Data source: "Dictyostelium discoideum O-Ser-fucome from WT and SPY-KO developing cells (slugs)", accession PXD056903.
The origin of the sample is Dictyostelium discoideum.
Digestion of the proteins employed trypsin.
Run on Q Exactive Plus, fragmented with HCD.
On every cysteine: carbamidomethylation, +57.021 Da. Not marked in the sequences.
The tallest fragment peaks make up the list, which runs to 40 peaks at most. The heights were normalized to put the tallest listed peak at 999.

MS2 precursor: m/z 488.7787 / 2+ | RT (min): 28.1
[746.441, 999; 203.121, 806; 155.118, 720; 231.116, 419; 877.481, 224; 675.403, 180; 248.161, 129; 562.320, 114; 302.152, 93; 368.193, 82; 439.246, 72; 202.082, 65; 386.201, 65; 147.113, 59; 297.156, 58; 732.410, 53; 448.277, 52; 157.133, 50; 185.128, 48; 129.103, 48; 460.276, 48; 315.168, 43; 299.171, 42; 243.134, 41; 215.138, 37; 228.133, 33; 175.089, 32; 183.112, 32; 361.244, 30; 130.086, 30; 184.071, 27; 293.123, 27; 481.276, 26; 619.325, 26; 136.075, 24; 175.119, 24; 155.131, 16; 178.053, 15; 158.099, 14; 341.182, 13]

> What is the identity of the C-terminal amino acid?
Lysine, K.

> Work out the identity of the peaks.
147.113 is y1 | 248.161 is y2 | 361.244 is y3 | 448.277 is y4 | 562.320 is y5 | 675.403 is y6 | 746.441 is y7 | 877.481 is y8 | 439.246 is y8++ | 231.116 is b2 | 302.152 is b3 | 129.103 is y1-H2O | 130.086 is y1-NH3 | 203.121 is a2 | 157.133 is int AL-CO | 184.071 is int NS-H2O | 185.128 is int AL | 202.082 is int NS | 215.138 is int IT | 228.133 is int LN | 297.156 is int LNS-H2O | 299.171 is int ALN | 315.168 is int LNS | 386.201 is int ALNS

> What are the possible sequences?
VMALNSITK - very strong

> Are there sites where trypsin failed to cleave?
No missed cleavages.

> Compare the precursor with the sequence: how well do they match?
The theoretical value, m/z 488.7784, yields a relative error of +0.6 ppm.

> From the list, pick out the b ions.
b2 and b3.

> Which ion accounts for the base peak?
m/z 746.441 corresponds to y7, i.e. the last 7 residues (ALNSITK), charge 1+.